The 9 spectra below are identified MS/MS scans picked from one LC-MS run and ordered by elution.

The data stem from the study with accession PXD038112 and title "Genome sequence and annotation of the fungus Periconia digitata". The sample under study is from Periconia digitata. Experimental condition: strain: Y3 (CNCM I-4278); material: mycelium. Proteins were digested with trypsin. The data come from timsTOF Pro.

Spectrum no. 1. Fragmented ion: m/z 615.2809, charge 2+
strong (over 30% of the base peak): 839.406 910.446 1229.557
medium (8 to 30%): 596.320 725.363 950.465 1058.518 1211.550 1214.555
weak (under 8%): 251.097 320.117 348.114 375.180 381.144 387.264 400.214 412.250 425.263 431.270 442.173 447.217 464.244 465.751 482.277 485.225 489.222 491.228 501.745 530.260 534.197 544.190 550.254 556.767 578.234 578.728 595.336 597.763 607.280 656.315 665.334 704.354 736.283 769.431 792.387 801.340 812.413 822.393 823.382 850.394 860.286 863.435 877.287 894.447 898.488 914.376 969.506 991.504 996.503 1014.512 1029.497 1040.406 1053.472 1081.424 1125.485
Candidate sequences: {"DGFANENGHLR": "confident"}
Ions assigned: y3 425.263, y4 482.277, y5 596.320, y6 725.363, y7 839.406, y8 910.446, b3 320.117, y7-NH3 822.393, y8-NH3²⁺ 447.217, p 1229.557

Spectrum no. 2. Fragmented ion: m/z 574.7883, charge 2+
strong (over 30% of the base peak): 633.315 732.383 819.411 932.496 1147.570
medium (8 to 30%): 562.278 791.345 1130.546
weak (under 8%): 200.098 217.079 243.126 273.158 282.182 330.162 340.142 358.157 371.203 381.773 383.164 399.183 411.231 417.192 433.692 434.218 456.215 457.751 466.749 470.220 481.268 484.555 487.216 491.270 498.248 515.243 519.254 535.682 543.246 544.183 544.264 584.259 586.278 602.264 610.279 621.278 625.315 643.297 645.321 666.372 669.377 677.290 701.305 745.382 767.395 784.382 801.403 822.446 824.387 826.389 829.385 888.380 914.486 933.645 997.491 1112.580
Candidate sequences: {"SELSVAQESAK": "confident"}
Ions assigned: y4 434.218, y5 562.278, y6 633.315, y7 732.383, y8 819.411, y9 932.496, y9²⁺ 466.749, b2 217.079, b3 330.162, b4 417.192, y5-H2O 544.264, y8-H2O 801.403, y9-H2O 914.486, y9-H2O²⁺ 457.751, b4-H2O 399.183, b5-H2O 498.248, b8-H2O 826.389

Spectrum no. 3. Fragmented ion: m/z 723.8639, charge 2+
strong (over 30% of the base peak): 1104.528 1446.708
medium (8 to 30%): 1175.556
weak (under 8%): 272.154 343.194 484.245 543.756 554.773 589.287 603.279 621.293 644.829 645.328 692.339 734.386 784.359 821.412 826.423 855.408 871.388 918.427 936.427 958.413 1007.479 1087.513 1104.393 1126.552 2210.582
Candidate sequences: {"SALAPADSLHYSSK": "confident"}
Ions assigned: y4 484.245, y5 621.293, y6 734.386, y7 821.412, y8 936.427, y9 1007.479, y10 1104.528, y11 1175.556, y12²⁺ 644.829, b4 343.194, b9 826.423, b11 1126.552, y5-H2O 603.279, y8-H2O 918.427, y10-NH3 1087.513, y10-H2O²⁺ 543.756, b11-H2O²⁺ 554.773, p 1446.708

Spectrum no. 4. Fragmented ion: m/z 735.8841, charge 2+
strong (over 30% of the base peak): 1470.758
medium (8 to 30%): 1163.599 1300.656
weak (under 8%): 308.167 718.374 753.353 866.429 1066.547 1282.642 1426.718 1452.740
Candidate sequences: {"GIHPTVISESFQR": "fairly confident"}
Ions assigned: y6 753.353, y7 866.429, y9 1066.547, y10 1163.599, y11 1300.656, b3 308.167, y11-H2O 1282.642, p 1470.758

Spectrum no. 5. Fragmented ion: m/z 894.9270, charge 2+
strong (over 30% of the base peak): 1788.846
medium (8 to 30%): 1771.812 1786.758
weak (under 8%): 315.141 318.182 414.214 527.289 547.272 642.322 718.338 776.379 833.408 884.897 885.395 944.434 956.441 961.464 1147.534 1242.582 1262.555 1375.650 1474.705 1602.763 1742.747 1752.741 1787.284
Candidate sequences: {"WQVLDGEQGTQTQNGK": "confident"}
Ions assigned: y3 318.182, y7 776.379, y8 833.408, y9 961.464, y11 1147.534, y12 1262.555, y13 1375.650, y14 1474.705, y15 1602.763, b2 315.141, b3 414.214, b4 527.289, b5 642.322, b8 956.441, b11 1242.582, y9-NH3 944.434, p 1788.846

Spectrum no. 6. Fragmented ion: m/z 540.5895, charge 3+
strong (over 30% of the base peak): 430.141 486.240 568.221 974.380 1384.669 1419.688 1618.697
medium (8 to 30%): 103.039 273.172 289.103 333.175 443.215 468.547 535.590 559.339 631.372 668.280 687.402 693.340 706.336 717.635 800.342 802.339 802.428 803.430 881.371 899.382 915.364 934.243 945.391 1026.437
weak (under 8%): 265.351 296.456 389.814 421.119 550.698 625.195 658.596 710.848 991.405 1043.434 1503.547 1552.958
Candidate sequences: {"EAFRPGC[Carbamidomethyl]DGAILDAK": "fairly confident"}
Ions assigned: y3 333.175, y5 559.339, y7 687.402, y8 802.428, y13 1419.688, b4-H2O 486.240, b7-H2O 800.342, b8-H2O 915.364, b10-H2O 1043.434

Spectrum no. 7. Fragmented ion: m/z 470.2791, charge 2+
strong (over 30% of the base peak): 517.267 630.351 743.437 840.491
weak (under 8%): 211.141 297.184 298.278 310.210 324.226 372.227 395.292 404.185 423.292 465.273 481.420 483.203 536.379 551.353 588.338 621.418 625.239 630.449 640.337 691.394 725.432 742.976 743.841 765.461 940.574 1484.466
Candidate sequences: {"VPLIINDR": "confident"}
Ions assigned: y3 404.185, y4 517.267, y5 630.351, y6 743.437, y6²⁺ 372.227, y7 840.491, b3 310.210, b4 423.292, b5 536.379, b7 765.461, y6-H2O 725.432, int PL 211.141, int PLI 324.226, int PLIIN 551.353

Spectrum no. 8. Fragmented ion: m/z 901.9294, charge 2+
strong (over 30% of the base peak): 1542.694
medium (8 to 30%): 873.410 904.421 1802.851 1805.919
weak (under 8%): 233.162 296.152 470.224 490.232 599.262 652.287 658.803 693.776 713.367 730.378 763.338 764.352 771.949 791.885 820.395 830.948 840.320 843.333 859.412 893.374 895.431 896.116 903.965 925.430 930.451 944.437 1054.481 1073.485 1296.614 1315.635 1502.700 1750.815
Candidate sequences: {"FIPESGVEAPANTPMDK": "fairly confident"}
Ions assigned: y4 490.232, y8 873.410, y9 944.437, y10 1073.485, y13²⁺ 658.803, y15 1542.694, b7 730.378, b8 859.412, b9 930.451, y15-NH3²⁺ 763.338, b13-NH3 1296.614, a2 233.162, p 1802.851, int PESGV 470.224, int PESGVE 599.262

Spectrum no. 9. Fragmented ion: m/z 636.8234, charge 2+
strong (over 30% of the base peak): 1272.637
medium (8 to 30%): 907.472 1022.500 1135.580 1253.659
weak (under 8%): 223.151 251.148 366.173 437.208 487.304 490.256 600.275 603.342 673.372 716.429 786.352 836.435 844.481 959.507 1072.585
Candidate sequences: {"HLDAYWAQLR": "confident"}
Ions assigned: y5 673.372, y6 836.435, y7 907.472, y8 1022.500, y9 1135.580, b2 251.148, b3 366.173, b4 437.208, b5 600.275, b6 786.352, a2 223.151, p 1272.637